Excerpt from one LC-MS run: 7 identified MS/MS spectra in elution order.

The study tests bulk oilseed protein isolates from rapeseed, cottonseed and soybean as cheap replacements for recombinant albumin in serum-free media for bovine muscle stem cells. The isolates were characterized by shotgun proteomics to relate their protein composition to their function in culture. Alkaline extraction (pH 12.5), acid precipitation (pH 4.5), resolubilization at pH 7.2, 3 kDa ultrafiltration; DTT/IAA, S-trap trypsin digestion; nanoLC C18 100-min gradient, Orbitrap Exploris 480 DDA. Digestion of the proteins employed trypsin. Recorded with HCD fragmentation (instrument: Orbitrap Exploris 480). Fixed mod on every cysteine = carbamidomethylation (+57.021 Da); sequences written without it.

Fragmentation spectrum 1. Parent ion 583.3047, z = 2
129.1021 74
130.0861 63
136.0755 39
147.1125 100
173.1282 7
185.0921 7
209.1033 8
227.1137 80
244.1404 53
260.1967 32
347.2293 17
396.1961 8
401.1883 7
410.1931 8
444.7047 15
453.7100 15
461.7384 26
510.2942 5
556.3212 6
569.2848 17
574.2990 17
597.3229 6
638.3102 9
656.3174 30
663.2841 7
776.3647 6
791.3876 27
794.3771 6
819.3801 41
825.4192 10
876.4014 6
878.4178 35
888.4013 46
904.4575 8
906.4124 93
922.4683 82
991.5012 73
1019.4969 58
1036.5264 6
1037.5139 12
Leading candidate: SRPPMSYSLK (99%)
Precursor error: -1.1 ppm | Bond coverage: 7 of 9 | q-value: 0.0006 | Measured neutral mass: 1164.595 Da
Fragment ions: y1-H2O+ = 129.1021, y1-NH3+ = 130.0861, Y immonium = 136.0755, y1+ = 147.1125, b2-NH3+ = 227.1137, b2+ = 244.1404, y2+ = 260.1967, y3+ = 347.2293, b7-H2O++ = 401.1883, b7++ = 410.1931, b8-H2O++ = 444.7047, b8++ = 453.7100, y8++ = 461.7384, y4+ = 510.2942, b5+ = 569.2848, prec-H2O++ = 574.2990, y5+ = 597.3229, b6-H2O+ = 638.3102, b6+ = 656.3174, int(PPMSYS) = 663.2841, a7+ = 791.3876, b7+ = 819.3801, y7+ = 825.4192, a8+ = 878.4178, b8-H2O+ = 888.4013, y8-H2O+ = 904.4575, b8+ = 906.4124, y8+ = 922.4683, a9+ = 991.5012, b9+ = 1019.4969

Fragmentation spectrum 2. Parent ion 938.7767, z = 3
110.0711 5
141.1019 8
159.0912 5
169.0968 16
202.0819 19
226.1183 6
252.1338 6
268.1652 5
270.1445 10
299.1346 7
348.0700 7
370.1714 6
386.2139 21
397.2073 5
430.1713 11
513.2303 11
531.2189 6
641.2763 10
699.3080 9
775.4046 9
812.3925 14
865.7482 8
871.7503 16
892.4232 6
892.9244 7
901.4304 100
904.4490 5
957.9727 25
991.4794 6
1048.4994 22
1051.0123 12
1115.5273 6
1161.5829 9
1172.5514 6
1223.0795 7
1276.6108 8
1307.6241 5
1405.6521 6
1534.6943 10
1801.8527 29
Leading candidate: SNPATNEWIPAVEEDLGSESSSKPNR (99%)
Precursor error: -0.8 ppm | Bond coverage: 17 of 25 | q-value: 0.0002 | Measured neutral mass: 2813.308 Da
Fragment ions: int(PA-CO) = 141.1019, W immonium = 159.0912, int(PA) = 169.0968, b2+ = 202.0819, int(PAT-H2O) = 252.1338, int(PAV) = 268.1652, int(PAT) = 270.1445, b3+ = 299.1346, b4+ = 370.1714, y3+ = 386.2139, int(PAVE) = 397.2073, int(NEW) = 430.1713, int(PATNE) = 513.2303, int(TNEW) = 531.2189, int(PAVEED) = 641.2763, int(PATNEW) = 699.3080, y7+ = 775.4046, y24+++ = 871.7503, y17-H2O++ = 892.4232, y17-NH3++ = 892.9244, y17++ = 901.4304, y8+ = 904.4490, y18++ = 957.9727, y9+ = 991.4794, y10+ = 1048.4994, y19++ = 1051.0123, y20++ = 1115.5273, y11+ = 1161.5829, y21++ = 1172.5514, y22++ = 1223.0795, y12+ = 1276.6108, y13+ = 1405.6521, y14+ = 1534.6943, y17+ = 1801.8527

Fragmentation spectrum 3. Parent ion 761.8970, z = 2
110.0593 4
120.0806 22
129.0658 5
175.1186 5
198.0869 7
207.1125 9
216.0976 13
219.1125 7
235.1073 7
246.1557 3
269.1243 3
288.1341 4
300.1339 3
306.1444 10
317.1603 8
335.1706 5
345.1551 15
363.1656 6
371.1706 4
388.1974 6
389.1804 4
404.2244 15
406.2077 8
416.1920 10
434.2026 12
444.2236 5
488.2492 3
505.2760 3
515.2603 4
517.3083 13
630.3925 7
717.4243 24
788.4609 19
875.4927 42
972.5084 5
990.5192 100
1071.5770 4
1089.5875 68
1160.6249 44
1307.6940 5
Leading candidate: GASFAVDSASILGTAR (99%)
Precursor error: +0.5 ppm | Bond coverage: 13 of 15 | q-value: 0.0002 | Measured neutral mass: 1521.779 Da
Fragment ions: F immonium = 120.0806, b2+ = 129.0658, y1+ = 175.1186, b3-H2O+ = 198.0869, int(SF-CO) = 207.1125, b3+ = 216.0976, int(FA) = 219.1125, int(SF) = 235.1073, y2+ = 246.1557, int(ASF-H2O) = 288.1341, int(ASF) = 306.1444, a4+ = 335.1706, b4-H2O+ = 345.1551, b4+ = 363.1656, y4+ = 404.2244, a5+ = 406.2077, b5-H2O+ = 416.1920, b5+ = 434.2026, b6-H2O+ = 515.2603, y5+ = 517.3083, y6+ = 630.3925, y7+ = 717.4243, y8+ = 788.4609, y9+ = 875.4927, y10-H2O+ = 972.5084, y10+ = 990.5192, y11-H2O+ = 1071.5770, y11+ = 1089.5875, y12+ = 1160.6249, y13+ = 1307.6940

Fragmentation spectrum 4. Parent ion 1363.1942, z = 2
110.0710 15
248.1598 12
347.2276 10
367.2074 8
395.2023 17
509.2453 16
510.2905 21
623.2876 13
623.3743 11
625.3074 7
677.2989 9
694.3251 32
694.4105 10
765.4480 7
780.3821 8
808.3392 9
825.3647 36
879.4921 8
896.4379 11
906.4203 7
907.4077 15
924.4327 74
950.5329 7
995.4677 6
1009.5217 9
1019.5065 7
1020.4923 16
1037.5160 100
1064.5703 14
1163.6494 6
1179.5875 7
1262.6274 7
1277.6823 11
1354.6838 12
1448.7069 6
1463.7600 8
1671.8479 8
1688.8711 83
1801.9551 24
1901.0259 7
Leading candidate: GSIHNNAMVLPQWNVNANAALYVTK (99%)
Precursor error: -2.5 ppm | Bond coverage: 19 of 24 | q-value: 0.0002 | Measured neutral mass: 2724.374 Da
Fragment ions: H immonium = 110.0710, y2+ = 248.1598, y3+ = 347.2276, a4+ = 367.2074, b4+ = 395.2023, b5+ = 509.2453, y4+ = 510.2905, b6+ = 623.2876, y5+ = 623.3743, int(PQWNV) = 625.3074, b7-NH3+ = 677.2989, b7+ = 694.3251, y6+ = 694.4105, y7+ = 765.4480, b8-NH3+ = 808.3392, b8+ = 825.3647, y8+ = 879.4921, a9+ = 896.4379, b9-H2O+ = 906.4203, b9-NH3+ = 907.4077, b9+ = 924.4327, y9+ = 950.5329, a10+ = 1009.5217, b10-H2O+ = 1019.5065, b10-NH3+ = 1020.4923, b10+ = 1037.5160, y10+ = 1064.5703, y11+ = 1163.6494, b12+ = 1262.6274, y12+ = 1277.6823, prec-NH3++ = 1354.6838, b13+ = 1448.7069, y13+ = 1463.7600, y15-NH3+ = 1671.8479, y15+ = 1688.8711, y16+ = 1801.9551, y17+ = 1901.0259

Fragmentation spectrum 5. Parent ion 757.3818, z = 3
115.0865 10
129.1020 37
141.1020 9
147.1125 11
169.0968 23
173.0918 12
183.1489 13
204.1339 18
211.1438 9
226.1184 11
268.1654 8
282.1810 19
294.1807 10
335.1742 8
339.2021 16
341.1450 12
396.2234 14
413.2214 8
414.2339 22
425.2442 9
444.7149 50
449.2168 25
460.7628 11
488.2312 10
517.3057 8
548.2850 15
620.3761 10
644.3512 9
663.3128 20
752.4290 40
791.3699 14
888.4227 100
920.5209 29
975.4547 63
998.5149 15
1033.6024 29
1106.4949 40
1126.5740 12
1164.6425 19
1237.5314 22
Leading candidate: GDKLPLGAPALMMSPQDVNMGK (99%)
Precursor error: -1.5 ppm | Bond coverage: 15 of 21 | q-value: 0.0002 | Protein: BnaAnng05720D protein (BnaAnng05720D, A0A078HPD4) | Measured neutral mass: 2269.124 Da
Fragment ions: y1-H2O+ = 129.1020, int(AP-CO) = 141.1020, y1+ = 147.1125, int(AP) = 169.0968, int(LP-CO) = 183.1489, y2+ = 204.1339, int(LP) = 211.1438, int(PQ) = 226.1184, int(PLG) = 268.1654, int(PAL) = 282.1810, y3+ = 335.1742, int(PLGA) = 339.2021, int(PQD) = 341.1450, b4-H2O+ = 396.2234, int(PALM) = 413.2214, b4+ = 414.2339, b9++ = 425.2442, y8++ = 444.7149, y4+ = 449.2168, b10++ = 460.7628, y9++ = 488.2312, b11++ = 517.3057, y5+ = 548.2850, y6+ = 663.3128, b8+ = 752.4290, y7+ = 791.3699, y8+ = 888.4227, b10+ = 920.5209, y9+ = 975.4547, b11+ = 1033.6024, y10+ = 1106.4949, b12+ = 1164.6425, y11+ = 1237.5314

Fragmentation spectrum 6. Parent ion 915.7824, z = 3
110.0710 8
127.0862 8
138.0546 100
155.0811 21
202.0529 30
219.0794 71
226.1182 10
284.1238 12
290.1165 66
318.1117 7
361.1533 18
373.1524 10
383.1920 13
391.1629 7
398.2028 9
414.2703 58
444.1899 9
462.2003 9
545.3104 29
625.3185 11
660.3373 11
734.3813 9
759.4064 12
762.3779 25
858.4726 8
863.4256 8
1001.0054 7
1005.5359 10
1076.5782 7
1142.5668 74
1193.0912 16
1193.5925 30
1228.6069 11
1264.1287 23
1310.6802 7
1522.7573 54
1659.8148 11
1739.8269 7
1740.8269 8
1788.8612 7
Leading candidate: AM[+15.9949]AATPADVIEHPDAYAFVVDMPGIK (99%)
Precursor error: +2.3 ppm | Bond coverage: 16 of 25 | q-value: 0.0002 | Protein: (rape) hypothetical protein (DARMORV10_C09P64820.1, A0A816J642) | Measured neutral mass: 2744.325 Da
Fragment ions: H immonium = 110.0710, b2-CH4SO+ = 155.0811, b2+ = 219.0794, b3-CH4SO+ = 226.1182, int(PAD) = 284.1238, b3+ = 290.1165, b4+ = 361.1533, int(PADV) = 383.1920, int(M[+15.9949]AAT) = 391.1629, b5-CH4SO+ = 398.2028, y4+ = 414.2703, b5-H2O+ = 444.1899, b5+ = 462.2003, y5+ = 545.3104, int(PADVIE) = 625.3185, y6+ = 660.3373, y7+ = 759.4064, y8+ = 858.4726, y18++ = 1001.0054, y9+ = 1005.5359, y10+ = 1076.5782, y21++ = 1142.5668, y22++ = 1193.0912, y22++ 13C = 1193.5925, y23++ = 1228.6069, y24++ = 1264.1287, y12+ = 1310.6802, y14+ = 1522.7573, y15+ = 1659.8148, y16+ = 1788.8612

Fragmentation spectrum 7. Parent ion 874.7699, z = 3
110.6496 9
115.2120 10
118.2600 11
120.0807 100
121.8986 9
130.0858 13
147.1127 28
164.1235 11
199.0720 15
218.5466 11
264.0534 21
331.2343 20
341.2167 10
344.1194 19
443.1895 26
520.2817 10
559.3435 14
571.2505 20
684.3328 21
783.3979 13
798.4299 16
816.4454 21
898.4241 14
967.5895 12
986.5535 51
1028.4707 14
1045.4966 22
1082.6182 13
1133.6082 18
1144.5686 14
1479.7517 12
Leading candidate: NNDVQLVDFVESEFLGEQVEAIK (98%)
Precursor error: +0.7 ppm | Bond coverage: 14 of 22 | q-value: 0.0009 | Measured neutral mass: 2621.288 Da
Fragment ions: F immonium = 120.0807, y1-NH3+ = 130.0858, y1+ = 147.1127, y3+ = 331.2343, int(VQL) = 341.2167, b3+ = 344.1194, b4+ = 443.1895, y5+ = 559.3435, b5+ = 571.2505, b6+ = 684.3328, b7+ = 783.3979, y7-H2O+ = 798.4299, y7+ = 816.4454, b8+ = 898.4241, y9+ = 986.5535, b9-NH3+ = 1028.4707, b9+ = 1045.4966, y10+ = 1133.6082, b10+ = 1144.5686